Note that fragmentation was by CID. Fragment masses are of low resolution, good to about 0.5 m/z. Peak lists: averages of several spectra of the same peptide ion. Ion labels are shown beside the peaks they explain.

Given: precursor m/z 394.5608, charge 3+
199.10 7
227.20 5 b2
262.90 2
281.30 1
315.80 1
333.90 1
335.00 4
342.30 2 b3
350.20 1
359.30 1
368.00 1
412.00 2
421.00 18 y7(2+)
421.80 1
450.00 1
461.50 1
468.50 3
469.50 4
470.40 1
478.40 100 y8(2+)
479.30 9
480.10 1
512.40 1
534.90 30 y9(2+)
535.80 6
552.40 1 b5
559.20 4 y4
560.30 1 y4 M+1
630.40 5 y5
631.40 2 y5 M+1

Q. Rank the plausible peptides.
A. LLDPIAFQHK 99%

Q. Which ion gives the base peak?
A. The ion y8(2+) gives the peak at m/z 478.40; it corresponds to the last 8 residues (DPIAFQHK), charge 2+.

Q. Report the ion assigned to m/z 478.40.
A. Peak at m/z 478.40, assigned y8(2+): the last 8 residues (DPIAFQHK), charge 2+.

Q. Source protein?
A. Suppressor of glycerol defect protein 1 (sgd1, O13971), residues 98 to 107.